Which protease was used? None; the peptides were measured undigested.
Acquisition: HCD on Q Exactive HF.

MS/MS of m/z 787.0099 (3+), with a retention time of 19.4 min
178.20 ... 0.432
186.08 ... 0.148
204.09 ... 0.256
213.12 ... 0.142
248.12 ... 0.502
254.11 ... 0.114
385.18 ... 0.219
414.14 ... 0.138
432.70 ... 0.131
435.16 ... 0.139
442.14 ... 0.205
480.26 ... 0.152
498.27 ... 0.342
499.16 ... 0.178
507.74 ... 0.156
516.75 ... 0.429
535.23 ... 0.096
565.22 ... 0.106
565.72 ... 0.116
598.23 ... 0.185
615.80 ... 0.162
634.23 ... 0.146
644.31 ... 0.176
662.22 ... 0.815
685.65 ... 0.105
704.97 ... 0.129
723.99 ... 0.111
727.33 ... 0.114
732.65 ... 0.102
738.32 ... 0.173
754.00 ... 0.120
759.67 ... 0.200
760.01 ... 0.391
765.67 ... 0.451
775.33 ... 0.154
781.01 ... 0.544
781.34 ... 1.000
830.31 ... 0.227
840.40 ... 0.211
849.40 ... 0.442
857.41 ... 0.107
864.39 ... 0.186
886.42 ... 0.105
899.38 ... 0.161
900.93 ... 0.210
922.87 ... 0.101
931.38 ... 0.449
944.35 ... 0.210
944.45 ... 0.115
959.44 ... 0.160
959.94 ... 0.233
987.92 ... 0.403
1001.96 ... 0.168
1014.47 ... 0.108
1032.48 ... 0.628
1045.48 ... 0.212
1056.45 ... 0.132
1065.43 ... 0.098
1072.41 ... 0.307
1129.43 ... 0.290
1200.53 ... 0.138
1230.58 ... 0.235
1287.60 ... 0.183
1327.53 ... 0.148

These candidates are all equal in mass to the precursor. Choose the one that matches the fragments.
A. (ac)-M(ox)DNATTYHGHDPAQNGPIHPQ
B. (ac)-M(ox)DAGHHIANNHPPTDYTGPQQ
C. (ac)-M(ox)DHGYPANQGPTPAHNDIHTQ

Answer: C

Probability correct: 0.95
Fragment annotation: 248.12 y_2 | 385.18 y_3 | 498.27 y_4 | 727.33 y_6 | 864.39 y_7 | 432.70 y_7²⁺ | 1032.48 y_9 | 516.75 y_9²⁺ | 1230.58 y_11 | 615.80 y_11²⁺ | 1287.60 y_12 | 644.31 y_12²⁺ | 849.40 y_16²⁺ | 959.44 y_18²⁺ | 685.65 y_19³⁺ | 723.99 y_20³⁺ | 442.14 b_3 | 499.16 b_4 | 662.22 b_5 | 830.31 b_7 | 944.35 b_8 | 1072.41 b_9 | 1129.43 b_10 | 565.22 b_10²⁺ | 1327.53 b_12 | 931.38 b_17²⁺ | 987.92 b_18²⁺ | 1056.45 b_19²⁺ | 480.26 y_4-H2O | 1014.47 y_9-H2O | 507.74 y_9-H2O²⁺ | 840.40 y_16-H2O²⁺ | 435.16 b_4-CH4SO | 598.23 b_5-CH4SO | 1065.43 b_10-CH4SO | 922.87 b_17-NH3²⁺ | 414.14 a_3 | 634.23 a_5 | 765.67 precursor-CH4SO³⁺ | 781.01 precursor-H2O³⁺ | 781.34 precursor-NH3³⁺ | 535.23 internal-PAHND | 565.72 b_10²⁺ M+1 | 959.94 y_18²⁺ M+1